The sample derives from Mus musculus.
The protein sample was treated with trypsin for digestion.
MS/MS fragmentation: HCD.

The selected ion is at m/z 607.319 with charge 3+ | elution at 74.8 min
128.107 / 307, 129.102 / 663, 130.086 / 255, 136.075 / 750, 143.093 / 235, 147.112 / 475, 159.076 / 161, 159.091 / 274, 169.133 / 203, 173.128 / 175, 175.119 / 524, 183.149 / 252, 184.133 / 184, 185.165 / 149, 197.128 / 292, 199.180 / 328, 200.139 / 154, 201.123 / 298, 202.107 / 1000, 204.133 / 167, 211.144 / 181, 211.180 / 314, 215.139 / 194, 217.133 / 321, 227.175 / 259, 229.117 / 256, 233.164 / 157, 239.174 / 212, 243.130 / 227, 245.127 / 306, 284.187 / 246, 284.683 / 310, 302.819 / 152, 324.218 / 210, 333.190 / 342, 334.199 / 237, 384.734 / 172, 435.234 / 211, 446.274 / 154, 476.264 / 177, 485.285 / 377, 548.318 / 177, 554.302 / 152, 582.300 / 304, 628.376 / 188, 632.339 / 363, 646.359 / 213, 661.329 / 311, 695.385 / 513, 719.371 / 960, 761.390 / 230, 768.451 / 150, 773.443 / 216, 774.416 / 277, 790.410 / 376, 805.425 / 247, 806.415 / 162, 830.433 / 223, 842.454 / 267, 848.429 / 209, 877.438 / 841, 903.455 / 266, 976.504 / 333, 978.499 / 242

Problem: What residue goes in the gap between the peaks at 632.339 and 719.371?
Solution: The residue mass of serine (S) is 87.032, which matches the gap of 87.032.

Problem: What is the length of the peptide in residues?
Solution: Number of residues: 16.

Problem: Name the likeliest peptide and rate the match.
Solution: FPSHLLFTSASGELWK [confident, 99%]

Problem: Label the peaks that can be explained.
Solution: 147.112 -> y1 | 333.190 -> y2 | 446.274 -> y3 | 632.339 -> y5 | 719.371 -> y6 | 790.410 -> y7 | 877.438 -> y8 | 245.127 -> b2 | 582.300 -> b5 | 695.385 -> b6 | 842.454 -> b7 | 129.102 -> y1-18 | 130.086 -> y1-17 | 217.133 -> a2 | 435.234 -> internal PSHL | 548.318 -> internal PSHLL | 159.091 -> imm. W

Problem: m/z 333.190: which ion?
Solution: At m/z 333.190: y2, corresponding to the last 2 residues (WK), charge 1+.

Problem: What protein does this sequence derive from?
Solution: Cytosolic arginine sensor for mTORC1 subunit 2 (Castor2, Q8CAB8), residues 250 to 265.

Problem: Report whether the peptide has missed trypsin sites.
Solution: None were missed.